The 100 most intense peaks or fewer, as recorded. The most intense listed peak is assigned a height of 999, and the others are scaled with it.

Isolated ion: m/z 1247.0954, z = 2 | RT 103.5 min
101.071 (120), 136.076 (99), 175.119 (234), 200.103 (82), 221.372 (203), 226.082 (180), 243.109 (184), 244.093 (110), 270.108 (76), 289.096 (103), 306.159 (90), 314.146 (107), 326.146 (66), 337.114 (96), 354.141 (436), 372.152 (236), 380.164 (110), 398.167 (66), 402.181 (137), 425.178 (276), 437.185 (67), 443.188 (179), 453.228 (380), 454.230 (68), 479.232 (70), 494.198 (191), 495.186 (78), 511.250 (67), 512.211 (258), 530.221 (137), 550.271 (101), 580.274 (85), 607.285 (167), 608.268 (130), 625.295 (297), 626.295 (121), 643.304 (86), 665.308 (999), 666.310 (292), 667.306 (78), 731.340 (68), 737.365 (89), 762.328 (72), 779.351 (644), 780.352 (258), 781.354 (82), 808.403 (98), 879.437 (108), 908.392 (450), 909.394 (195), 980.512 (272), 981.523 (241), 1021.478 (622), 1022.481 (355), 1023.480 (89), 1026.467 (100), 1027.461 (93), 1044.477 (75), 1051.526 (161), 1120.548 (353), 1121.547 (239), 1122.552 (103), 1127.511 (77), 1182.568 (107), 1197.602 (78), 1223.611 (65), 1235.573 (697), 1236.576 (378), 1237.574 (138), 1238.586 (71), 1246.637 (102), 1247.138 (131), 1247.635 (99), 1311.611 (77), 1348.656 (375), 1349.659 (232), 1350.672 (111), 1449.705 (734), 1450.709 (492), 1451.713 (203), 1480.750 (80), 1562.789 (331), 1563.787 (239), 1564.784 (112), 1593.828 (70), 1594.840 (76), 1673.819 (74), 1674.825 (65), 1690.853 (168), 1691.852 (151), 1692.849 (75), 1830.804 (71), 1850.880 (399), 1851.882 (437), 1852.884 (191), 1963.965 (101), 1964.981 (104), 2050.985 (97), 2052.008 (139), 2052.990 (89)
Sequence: ENQASIC(cam)QLTLDVLENPDFMR (99%)
Chemical formula: C105H169N29O37S2
Theoretical neutral mass: 2492.1676 Da
Matched intensity: 79%
Backbone bonds with an ion: 19 of 20
Order taken from the database: P17-D18
Peak annotations: 665.31 = y5, 1449.71 = y12, 1235.57 = y10, 779.35 = y6, 1021.48 = y8, 1450.71 = y12 M+1, 908.39 = y7, 1851.88 = y15 M+1, 354.14 = b3-H2O, 1850.88 = y15, 453.23 = y3, 1236.58 = y10 M+1, 1348.66 = y11, 1022.48 = y8 M+1, 1120.55 = y9, 1562.79 = y13, 625.30 = b6-H2O, 666.31 = y5 M+1, 425.18 = b4-H2O, 512.21 = b5-H2O, 780.35 = y6 M+1, 1563.79 = y13 M+1, 1121.55 = y9 M+1, 372.15 = b3, 175.12 = y1, 1349.66 = y11 M+1, 1451.71 = y12 M+2, 909.39 = y7 M+1, 1852.88 = y15 M+2, 243.11 = int NQ, 226.08 = b2-H2O, 443.19 = b4, 1690.85 = y14, 1691.85 = y14 M+1, 1237.57 = y10 M+2, 402.18 = int IC(cam)Q, 530.22 = b5, 626.30 = b6-H2O M+1, 101.07 = Imm-Q, 1564.78 = y13 M+2, 1350.67 = y11 M+2, 244.09 = b2, 1182.57 = y20++, 314.15 = int NQA, 1964.98 = y16 M+1, 1122.55 = y9 M+2, 289.10 = int C(cam)Q, 1963.97 = y16, 1026.47 = b9-H2O, 2050.99 = y17, 306.16 = y2, 1023.48 = y8 M+2, 643.30 = b6, 781.35 = y6 M+2, 200.10 = int QA, 1127.51 = b10-H2O, 1692.85 = y14 M+2, 1044.48 = b9, 1673.82 = y14-NH3, 762.33 = y6-NH3, 1238.59 = y10 M+3, 454.23 = int LENP, 1674.83 = y14-NH3 M+1

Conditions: This one is from Homo sapiens. The sample: material: kidney tissue; method: LC-MS/MS, Q Exactive HF. Protein cleavage by trypsin. Fragmentation: HCD.